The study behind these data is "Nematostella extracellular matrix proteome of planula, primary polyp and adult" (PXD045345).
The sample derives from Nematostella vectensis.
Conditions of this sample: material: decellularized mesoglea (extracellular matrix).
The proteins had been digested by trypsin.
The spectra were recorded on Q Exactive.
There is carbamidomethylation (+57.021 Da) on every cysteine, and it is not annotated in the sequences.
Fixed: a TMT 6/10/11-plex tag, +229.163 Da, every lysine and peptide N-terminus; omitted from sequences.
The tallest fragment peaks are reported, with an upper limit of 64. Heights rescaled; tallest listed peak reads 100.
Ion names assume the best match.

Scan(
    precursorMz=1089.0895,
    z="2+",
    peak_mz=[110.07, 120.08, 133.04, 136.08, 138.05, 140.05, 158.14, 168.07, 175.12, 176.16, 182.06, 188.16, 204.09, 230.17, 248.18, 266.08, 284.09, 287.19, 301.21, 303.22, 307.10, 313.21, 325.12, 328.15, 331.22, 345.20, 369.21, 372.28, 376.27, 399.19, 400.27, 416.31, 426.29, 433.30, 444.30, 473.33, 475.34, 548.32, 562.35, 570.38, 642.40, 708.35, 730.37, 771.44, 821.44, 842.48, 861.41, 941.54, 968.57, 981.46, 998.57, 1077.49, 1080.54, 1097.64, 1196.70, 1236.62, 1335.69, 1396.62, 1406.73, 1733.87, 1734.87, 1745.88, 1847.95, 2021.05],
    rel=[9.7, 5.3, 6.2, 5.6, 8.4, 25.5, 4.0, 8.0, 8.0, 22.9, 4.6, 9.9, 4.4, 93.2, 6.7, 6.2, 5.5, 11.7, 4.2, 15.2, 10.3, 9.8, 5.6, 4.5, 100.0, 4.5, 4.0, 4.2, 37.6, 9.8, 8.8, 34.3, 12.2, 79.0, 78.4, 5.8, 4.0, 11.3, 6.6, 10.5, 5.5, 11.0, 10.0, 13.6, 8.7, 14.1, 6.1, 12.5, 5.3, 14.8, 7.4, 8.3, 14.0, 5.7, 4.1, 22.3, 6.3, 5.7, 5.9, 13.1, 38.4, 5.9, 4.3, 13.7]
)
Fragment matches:
y1	376.27
y2	433.30
y3	548.32
y4	708.35
y5	821.44
y6	981.46
y7	1080.54
y9	1236.62
y10	1335.69
y11	1406.73
y14	1733.87
b1	331.22
b2	444.30
b4	642.40
b5	771.44
b6	842.48
b7	941.54
b8	998.57
b9	1097.64
b10	1196.70
b2-H2O	426.29
a1	303.22
a2	416.31
int(PTE)	328.15
int(PTEA)	399.19
Imm-C(cam)	133.04
tag ion	230.17
Peptide candidates:
- TIPTEAVGVVCLCDGK - 0.99
Elemental formula: C88[13C]8H163N21[15N]2O29S2
Mass error: +0.3 ppm
Matched intensity: 67%
Bonds covered: 14 of 15
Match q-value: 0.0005
Precursor neutral mass: 2176.164 Da
Order taken from the database: P3-T4